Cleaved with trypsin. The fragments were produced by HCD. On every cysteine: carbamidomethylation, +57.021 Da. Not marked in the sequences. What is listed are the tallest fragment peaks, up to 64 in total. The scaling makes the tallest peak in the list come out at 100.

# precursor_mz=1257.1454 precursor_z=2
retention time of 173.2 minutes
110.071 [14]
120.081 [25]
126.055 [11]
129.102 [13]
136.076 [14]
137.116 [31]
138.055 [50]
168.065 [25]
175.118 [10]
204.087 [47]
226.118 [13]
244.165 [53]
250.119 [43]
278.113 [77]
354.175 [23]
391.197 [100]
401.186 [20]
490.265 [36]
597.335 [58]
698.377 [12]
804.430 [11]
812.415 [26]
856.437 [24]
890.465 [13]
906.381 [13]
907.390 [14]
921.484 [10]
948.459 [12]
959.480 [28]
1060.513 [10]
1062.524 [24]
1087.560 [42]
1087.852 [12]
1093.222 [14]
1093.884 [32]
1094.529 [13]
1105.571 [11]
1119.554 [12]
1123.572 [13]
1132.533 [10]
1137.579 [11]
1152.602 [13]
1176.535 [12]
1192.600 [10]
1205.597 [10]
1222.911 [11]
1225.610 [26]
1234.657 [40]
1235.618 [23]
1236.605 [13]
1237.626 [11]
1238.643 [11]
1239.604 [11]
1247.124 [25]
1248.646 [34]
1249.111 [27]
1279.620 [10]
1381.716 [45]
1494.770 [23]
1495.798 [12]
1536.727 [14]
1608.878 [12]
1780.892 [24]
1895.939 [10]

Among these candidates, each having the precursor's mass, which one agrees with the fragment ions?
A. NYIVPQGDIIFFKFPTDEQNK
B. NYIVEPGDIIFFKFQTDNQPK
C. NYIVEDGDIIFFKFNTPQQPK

C, that is, NYIVEDGDIIFFKFNTPQQPK.

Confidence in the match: 0.99
Peak annotations:
b3 391.20
b2 278.11
y5 597.34
y2 244.17
y11 1381.72
a2 250.12
y10 1234.66
b4 490.27
precursor-NH3^2 1248.65
y8 959.48
y7 812.42
imm. F 120.08
b18-H2O^2 1062.52
internal-PQQ 354.18
imm. Y 136.08
b8 iso1 907.39
internal-PQ 226.12
y15^2 890.47
y1-H2O 129.10
b8 906.38
y6 698.38
b11 1279.62
b10 1132.53